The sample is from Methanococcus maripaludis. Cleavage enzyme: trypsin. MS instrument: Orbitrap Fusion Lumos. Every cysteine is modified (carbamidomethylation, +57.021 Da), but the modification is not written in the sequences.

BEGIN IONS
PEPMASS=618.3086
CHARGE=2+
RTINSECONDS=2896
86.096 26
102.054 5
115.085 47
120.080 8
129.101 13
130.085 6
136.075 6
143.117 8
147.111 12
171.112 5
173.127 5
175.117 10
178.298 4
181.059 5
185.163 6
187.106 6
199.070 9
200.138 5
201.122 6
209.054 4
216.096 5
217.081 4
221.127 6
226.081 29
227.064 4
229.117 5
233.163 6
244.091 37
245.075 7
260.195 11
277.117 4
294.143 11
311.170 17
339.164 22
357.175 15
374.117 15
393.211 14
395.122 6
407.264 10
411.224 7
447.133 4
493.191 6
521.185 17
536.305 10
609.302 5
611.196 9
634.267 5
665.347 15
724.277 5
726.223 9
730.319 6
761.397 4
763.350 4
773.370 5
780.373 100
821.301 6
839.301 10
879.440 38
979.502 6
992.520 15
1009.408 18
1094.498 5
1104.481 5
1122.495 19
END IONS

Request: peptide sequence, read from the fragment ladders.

For precursor m/z 618.3086 and charge 2+: neutral mass 1234.603 Da.

From a start of water plus a proton (19.018), the y ions read from the C-terminal end:
y1 147.111: +128.093 = K
y2 260.195: +113.084 = L/I
y3 407.264: +147.069 = F
y4 536.305: +129.041 = E
y5 665.347: +129.042 = E
y6 780.373: +115.026 = D
y7 879.440: +99.067 = V
y8 992.520: +113.080 = L/I
From the end of the y ladder to the whole peptide (MH+): 243.09 = possibly D + Q, or E + N, or G + W

Reading from the N-terminal end, the b series starts at a proton (1.007):
b2 244.091: +243.084 = possibly D + Q, or E + N, or G + W
b3 357.175: +113.084 = L/I

These steps get as far as [gap 243.084]LVDEEFLK, leaving the gaps open. Leu and Ile weigh the same, so both are written L.

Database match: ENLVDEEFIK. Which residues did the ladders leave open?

- EN: calculated 243.086, observed 243.084
Calculated mass 1234.608 Da; observed 1234.603 Da.

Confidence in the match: 0.99
Annotation: imm L/I at 86.096, a1 at 102.054, imm F at 120.080, y1-H2O at 129.101, y1-NH3 at 130.085, y1 at 147.111, a2 at 216.096, DE-CO internal at 217.081, b2-H2O at 226.081, b2-NH3 at 227.064, b2 at 244.091, DE internal at 245.075, y2 at 260.195, EF internal at 277.117, b3-H2O at 339.164, b3 at 357.175, DEE internal at 374.117, y3 at 407.264, DEEF internal at 521.185, y4 at 536.305, precursor-H2O²⁺ at 609.302, y5 at 665.347, y6-NH3 at 763.350, y6 at 780.373, y7 at 879.440, y8 at 992.520